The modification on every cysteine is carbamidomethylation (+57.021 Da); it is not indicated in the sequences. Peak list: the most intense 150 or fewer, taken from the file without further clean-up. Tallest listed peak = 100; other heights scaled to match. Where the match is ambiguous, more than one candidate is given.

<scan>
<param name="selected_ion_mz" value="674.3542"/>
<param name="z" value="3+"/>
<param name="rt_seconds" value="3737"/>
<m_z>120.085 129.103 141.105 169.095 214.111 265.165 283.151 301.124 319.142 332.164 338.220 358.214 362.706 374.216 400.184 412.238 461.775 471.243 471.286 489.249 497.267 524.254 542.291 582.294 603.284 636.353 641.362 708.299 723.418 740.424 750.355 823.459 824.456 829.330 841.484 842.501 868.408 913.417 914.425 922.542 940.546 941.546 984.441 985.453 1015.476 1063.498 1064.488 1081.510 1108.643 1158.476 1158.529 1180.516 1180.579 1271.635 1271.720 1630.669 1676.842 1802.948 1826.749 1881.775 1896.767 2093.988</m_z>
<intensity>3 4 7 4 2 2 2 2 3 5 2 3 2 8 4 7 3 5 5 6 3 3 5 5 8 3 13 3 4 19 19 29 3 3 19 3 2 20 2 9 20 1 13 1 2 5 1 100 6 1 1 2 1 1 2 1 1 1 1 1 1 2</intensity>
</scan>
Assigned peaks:
- y3 +AQR, 374.216
- y4 +D, 489.249
- y5 +N, 603.284
- y6 +F, 750.355
- y7 +Y, 913.417
- y8 +A, 984.441
- y9 +P, 1081.510
- y10 +V, 1180.579
- b5, 542.291
- b6 +V, 641.362
- b7 +V, 740.424
- b8 +T, 841.484
- b9 +V, 940.546
- b11 +PA, 1108.643
- b12 +Y, 1271.720
- b12++, 636.353
- y9-H2O, 1063.498
- y9-NH3, 1064.488
- b3-H2O, 338.220
- b7-NH3, 723.418
- b8-H2O, 823.459
- b8-H2O++, 412.238
- b9-H2O, 922.542
- b9-H2O++, 461.775
- int. PA, 169.095
- int. PAY, 332.164
- int. NDAV, 400.184
- int. PAYFND, 708.299
- b8-H2O isotope, 824.456
- y7 isotope, 914.425
- b9 isotope, 941.546
Interpretation: KINDAVVTVPAYFNDAQR
Probability: 99%
Formula: C90H141N25O28
Error: +1.5 ppm
Matched intensity: 82%
Observed mass: 2020.041 Da
Order not shown by the fragments: K1-A5, A16-R18

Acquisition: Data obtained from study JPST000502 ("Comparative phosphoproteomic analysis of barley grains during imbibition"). The sample: organism: Hordeum vulgare; strain: Golden Promise; material: embryo; extract: phosphopeptide enrichment (HAMMOC, titania). Proteins were subjected to digestion with trypsin. MS/MS acquired on TripleTOF 5600.